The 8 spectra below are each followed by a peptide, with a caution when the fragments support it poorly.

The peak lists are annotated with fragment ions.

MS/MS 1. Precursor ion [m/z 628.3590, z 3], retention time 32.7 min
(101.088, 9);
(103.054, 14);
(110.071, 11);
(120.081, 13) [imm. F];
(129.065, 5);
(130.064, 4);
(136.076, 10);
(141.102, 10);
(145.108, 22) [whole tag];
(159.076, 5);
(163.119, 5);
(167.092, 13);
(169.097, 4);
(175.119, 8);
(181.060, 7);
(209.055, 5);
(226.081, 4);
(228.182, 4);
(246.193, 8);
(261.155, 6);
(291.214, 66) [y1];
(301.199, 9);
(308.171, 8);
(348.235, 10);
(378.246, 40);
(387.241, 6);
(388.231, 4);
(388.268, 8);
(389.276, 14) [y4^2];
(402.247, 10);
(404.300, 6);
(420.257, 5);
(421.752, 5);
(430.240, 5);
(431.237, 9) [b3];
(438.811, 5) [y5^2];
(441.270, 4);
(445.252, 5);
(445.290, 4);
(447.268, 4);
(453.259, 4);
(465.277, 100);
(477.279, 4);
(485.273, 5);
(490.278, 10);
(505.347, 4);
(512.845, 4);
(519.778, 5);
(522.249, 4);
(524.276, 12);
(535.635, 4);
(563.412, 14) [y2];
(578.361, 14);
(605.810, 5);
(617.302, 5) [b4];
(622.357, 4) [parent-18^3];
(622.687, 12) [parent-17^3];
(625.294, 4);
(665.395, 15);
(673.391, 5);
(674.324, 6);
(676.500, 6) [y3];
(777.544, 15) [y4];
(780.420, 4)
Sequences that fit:
1. (+144.10)-TNAE(+57.02)NEFVTIK(+144.10)K(+144.10) | 0.45
2. (+144.10)-TNAENE(+57.02)FVTIK(+144.10)K(+144.10) | 0.30
3. something unlisted | 0.25

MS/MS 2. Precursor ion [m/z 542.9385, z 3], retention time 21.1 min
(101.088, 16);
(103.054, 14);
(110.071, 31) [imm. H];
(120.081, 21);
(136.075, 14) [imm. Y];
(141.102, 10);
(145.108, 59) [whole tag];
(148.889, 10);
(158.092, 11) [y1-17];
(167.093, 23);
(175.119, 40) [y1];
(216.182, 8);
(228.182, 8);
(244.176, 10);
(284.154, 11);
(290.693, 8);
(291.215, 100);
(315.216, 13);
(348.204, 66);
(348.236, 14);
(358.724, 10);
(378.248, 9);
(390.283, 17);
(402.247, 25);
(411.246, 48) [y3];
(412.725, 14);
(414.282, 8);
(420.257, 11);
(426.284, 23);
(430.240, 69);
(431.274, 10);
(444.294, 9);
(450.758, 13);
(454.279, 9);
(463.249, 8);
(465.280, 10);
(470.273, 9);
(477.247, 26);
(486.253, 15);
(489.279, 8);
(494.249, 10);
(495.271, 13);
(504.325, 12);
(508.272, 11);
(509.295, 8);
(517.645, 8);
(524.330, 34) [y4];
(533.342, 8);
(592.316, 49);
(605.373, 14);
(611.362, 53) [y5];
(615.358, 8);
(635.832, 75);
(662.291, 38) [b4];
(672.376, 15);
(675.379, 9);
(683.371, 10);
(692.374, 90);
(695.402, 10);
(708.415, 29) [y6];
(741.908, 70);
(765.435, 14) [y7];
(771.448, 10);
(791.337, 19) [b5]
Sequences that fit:
1. (+144.10)-QEYD(-18.01)EAGPSIVHR | 0.50
2. (+144.10)-QE(-18.01)YDEAGPSIVHR | 0.35

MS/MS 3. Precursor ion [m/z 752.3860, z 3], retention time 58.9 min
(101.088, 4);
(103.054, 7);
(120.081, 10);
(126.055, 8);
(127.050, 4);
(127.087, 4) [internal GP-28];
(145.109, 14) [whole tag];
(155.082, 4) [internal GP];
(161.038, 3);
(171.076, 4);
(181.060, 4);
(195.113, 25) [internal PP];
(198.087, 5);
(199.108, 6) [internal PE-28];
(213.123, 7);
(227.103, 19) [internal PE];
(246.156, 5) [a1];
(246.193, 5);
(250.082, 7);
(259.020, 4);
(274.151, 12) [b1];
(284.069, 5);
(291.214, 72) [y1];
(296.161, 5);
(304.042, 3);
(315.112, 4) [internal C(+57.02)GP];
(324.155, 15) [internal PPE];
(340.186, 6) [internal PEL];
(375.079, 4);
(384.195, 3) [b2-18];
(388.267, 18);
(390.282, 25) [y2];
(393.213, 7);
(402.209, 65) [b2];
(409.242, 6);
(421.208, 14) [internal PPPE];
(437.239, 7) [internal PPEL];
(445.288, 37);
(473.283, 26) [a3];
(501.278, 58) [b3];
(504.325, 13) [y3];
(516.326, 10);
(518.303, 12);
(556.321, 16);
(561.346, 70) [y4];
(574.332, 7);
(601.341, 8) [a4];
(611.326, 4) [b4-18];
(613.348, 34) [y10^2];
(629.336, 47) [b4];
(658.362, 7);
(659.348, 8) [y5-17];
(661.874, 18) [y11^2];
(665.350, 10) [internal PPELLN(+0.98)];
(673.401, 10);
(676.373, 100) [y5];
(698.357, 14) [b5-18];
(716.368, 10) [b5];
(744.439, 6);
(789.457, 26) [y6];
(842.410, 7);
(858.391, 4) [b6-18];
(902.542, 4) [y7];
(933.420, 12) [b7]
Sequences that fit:
1. (+144.10)-EQVQSC(+57.02)GPPPELLN(+0.98)GNVK(+144.10) | 0.99
PTMs: an iTRAQ 4-plex tag on the N-terminus, carbamidomethylation on C6, deamidation on N14 and an iTRAQ 4-plex tag on K18 | Chemical formula: C91[13C]6H159N25[15N]2O32S | Calculated mass: 2254.1507 Da | Bonds covered: 14 of 17 | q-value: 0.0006 | From protein: Complement factor H (CFH, P08603)

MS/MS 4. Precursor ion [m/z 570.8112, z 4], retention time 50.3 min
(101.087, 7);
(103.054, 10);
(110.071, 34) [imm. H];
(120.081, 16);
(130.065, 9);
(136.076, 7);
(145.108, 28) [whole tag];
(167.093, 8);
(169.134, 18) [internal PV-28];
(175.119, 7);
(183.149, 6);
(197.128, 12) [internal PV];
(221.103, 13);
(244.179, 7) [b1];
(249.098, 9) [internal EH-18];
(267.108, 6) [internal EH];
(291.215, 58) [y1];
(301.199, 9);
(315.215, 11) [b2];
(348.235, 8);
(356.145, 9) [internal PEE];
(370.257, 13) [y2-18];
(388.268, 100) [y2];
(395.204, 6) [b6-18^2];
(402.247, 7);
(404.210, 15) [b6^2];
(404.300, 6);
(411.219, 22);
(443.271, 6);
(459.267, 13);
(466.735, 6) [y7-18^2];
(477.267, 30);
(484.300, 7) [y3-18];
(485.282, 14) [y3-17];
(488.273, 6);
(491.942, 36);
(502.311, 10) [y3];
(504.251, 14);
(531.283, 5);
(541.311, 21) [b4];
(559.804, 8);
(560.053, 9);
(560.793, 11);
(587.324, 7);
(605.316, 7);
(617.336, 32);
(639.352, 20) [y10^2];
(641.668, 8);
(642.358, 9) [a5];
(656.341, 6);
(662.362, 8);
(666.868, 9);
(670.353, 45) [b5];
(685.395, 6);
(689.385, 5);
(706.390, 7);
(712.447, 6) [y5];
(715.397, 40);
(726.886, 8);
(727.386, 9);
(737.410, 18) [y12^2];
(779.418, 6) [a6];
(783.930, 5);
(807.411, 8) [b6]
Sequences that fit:
1. (+144.10)-VAPEEHPVLLTEAPLNPK(+144.10) and a potassium ion in place of a proton (+37.956 Da), position not fixed by the fragments | 0.90

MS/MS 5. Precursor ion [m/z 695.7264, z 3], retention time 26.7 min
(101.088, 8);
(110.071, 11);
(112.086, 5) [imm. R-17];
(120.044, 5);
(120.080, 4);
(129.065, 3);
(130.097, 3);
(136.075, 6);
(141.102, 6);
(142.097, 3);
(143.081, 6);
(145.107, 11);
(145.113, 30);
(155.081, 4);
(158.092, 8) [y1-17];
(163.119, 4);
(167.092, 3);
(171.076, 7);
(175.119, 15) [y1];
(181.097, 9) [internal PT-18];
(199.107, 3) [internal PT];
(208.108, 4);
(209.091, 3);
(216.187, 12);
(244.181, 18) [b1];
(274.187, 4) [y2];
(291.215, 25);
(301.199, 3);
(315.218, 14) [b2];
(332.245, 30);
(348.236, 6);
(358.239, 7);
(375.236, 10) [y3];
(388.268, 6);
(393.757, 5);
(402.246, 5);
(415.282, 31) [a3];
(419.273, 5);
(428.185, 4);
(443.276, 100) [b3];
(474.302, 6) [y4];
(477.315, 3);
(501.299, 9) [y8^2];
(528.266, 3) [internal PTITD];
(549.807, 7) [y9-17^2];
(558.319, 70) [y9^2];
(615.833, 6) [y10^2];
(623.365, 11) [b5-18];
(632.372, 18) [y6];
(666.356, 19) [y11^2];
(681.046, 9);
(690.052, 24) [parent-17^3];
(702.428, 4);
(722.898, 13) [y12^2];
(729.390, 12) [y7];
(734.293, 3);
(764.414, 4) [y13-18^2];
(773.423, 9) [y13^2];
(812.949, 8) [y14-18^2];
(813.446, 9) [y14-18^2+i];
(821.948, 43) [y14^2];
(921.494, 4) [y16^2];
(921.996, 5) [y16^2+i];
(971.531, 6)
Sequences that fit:
1. (+144.10)-VAQPTITDNK(+144.10)D(-18.01)GTVTVR | 0.90
PTMs: an iTRAQ 4-plex tag on the N-terminus, an iTRAQ 4-plex tag on K10 and dehydration on D11 | Chemical formula: C84[13C]6H153N25[15N]2O29 | Calculated mass: 2084.1470 Da | Bonds covered: 15 of 16 | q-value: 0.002 | From protein: Filamin-A (FLNA, P21333)

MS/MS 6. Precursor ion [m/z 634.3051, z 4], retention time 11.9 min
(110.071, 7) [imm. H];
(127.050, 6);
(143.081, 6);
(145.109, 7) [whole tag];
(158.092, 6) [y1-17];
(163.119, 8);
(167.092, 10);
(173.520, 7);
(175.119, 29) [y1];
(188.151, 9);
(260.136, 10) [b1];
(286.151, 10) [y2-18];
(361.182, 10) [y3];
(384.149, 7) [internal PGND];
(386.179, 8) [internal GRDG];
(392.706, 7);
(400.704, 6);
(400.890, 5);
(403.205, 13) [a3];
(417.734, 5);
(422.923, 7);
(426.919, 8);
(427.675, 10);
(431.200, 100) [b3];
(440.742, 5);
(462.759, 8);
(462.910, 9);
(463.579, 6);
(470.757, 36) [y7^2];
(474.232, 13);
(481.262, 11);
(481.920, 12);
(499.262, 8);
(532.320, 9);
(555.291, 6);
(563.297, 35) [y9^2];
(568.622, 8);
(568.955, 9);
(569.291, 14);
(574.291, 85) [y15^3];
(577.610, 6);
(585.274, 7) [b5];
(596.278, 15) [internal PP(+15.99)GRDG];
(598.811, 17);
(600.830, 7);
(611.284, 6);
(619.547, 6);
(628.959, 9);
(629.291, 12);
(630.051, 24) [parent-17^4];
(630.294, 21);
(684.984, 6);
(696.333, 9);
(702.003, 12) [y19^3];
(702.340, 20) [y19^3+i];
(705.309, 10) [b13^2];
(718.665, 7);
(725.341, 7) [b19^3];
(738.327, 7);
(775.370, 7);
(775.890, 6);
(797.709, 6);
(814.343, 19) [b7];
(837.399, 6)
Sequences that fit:
1. (+144.10)-DGNPGNDGPP(+15.99)GRDGQP(+15.99)GHK(+144.10)GER | 0.35
2. something unlisted | 0.65

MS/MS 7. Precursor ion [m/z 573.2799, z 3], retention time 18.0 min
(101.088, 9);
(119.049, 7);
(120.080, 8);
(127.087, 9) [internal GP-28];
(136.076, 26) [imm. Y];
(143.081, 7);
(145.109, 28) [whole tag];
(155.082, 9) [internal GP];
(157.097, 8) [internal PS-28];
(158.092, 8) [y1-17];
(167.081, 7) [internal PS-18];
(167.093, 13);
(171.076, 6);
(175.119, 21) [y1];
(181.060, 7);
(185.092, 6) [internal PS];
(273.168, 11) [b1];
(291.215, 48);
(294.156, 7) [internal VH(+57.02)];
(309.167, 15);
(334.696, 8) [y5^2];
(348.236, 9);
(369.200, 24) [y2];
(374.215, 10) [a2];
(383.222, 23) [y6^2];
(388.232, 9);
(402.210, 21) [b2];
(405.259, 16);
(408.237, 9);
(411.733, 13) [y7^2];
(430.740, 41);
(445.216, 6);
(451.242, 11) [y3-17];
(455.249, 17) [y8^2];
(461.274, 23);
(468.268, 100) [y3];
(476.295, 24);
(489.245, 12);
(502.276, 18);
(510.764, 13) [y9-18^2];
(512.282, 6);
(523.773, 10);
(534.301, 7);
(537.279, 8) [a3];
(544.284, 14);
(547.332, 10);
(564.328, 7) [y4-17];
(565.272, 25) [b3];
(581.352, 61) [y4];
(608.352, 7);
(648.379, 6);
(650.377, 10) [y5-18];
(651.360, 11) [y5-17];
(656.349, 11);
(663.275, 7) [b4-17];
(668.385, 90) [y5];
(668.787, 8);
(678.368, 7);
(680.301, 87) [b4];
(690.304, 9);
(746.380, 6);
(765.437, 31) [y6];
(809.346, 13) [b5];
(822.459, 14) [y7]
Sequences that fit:
1. (+144.10)-QEYDESGPSIVH(+57.02)R | 0.90
PTMs: an iTRAQ 4-plex tag on the N-terminus and carbamidomethylation on H12 | Chemical formula: C70[13C]3H112N21[15N]O26 | Calculated mass: 1716.8189 Da | Bonds covered: 12 of 12 | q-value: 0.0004

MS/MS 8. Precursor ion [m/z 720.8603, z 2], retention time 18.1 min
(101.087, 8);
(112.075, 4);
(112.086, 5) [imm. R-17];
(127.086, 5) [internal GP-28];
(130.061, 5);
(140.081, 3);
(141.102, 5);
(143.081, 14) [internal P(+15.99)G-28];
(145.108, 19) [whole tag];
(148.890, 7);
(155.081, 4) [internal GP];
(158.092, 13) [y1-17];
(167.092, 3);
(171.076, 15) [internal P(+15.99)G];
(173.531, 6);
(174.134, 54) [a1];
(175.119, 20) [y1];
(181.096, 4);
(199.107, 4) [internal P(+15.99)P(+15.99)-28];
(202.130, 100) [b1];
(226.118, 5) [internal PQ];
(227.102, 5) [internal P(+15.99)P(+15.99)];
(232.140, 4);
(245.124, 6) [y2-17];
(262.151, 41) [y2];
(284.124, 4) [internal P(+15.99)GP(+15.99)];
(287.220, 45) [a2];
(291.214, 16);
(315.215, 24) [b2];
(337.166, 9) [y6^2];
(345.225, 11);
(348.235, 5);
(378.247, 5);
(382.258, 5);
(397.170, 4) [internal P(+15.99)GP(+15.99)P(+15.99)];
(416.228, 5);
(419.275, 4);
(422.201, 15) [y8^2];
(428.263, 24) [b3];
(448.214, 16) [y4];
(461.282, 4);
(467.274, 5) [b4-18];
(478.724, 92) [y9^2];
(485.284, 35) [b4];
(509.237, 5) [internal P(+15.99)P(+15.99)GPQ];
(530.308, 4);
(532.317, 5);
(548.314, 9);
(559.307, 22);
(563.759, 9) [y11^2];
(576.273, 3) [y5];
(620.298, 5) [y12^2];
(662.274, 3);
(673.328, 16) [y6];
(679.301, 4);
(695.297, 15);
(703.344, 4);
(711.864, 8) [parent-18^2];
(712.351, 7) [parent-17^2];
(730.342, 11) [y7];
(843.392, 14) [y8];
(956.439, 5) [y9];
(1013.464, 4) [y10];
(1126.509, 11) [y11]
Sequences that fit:
1. (+144.10)-GLP(+15.99)GP(+15.99)P(+15.99)GPQGESR | 0.90
PTMs: an iTRAQ 4-plex tag on the N-terminus, oxidation on P3, oxidation on P5 and oxidation on P6 | Chemical formula: C57[13C]3H97N18[15N]O22 | Calculated mass: 1439.7127 Da | Bonds covered: 11 of 12 | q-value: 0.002 | From protein: Collagen alpha-1(XII) chain (COL12A1, Q99715)

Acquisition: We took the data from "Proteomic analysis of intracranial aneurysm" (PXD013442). Species sampled: Homo sapiens. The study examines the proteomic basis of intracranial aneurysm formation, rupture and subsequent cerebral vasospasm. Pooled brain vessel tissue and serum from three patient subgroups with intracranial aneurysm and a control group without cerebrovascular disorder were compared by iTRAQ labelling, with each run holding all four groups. Experimental condition: material: brain vessel tissue; groups in itraq mix: control and three intracranial aneurysm subgroups (pooled). Digested with trypsin. Fragmentation was carried out by HCD, with LTQ Orbitrap as the instrument.